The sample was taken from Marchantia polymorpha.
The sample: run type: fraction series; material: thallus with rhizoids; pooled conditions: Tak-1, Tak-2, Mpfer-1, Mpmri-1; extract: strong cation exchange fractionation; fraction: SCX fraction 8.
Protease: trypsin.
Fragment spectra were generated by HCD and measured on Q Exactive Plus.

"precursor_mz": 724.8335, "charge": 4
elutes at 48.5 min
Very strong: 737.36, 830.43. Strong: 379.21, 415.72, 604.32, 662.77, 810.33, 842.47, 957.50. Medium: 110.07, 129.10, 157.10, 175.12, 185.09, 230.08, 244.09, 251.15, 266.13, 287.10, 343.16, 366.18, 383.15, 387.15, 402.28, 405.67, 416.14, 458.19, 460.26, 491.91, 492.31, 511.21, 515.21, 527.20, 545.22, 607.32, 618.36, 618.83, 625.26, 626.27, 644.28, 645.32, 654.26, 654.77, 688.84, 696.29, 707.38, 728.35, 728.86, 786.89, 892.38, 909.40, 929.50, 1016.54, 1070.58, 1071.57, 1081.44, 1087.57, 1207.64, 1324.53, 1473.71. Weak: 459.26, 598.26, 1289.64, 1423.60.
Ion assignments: y1 175.12, y3 402.28, y5 618.36, y7 830.43, y7++ 415.72, y8 929.50, y9 1016.54, y10 1087.57, y12 1289.64, y12++ 645.32, y13++ 688.84, y14 1473.71, y14++ 737.36, y14+++ 491.91, y15++ 786.89, b4 511.21, b6 696.29, b7 810.33, b7++ 405.67, b8 909.40, b10 1081.44, b12 1324.53, b12++ 662.77, b13 1423.60, y14-H2O++ 728.35, b12-NH3++ 654.26, int VG-CO 129.10, int VG 157.10, int PS 185.09, int DN 230.08, int NE 244.09, int HQ 266.13, int GDN 287.10, int NEV 343.16, int PSSD 387.15, int GDNE 416.14, int DNEV 458.19, int PSSDAS 545.22, immonium H 110.07
Leading candidate: NMHQNANVGDNEVPSSDASVPDTDVKR - very strong, 99%
Modifications: none
Chemical formula: C116H186N38O47S
Monoisotopic mass: 2895.3053 Da
Precursor error: -0.1 ppm
Share of listed intensity explained: 69%
Cleavages seen: 16 of 26
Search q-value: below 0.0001
Protein: RCC1-like domain-containing protein (MARPO_0023s0125, A0A2R6XCI8)
Location: 420-446
Taxon: Marchantia polymorpha
Neutral mass: 2895.305 Da
Residues the ladder does not order: N1-Q4, N5-A6, G9-D10, N11-E12, S16-D17, P21-D22, T23-D24, V25-K26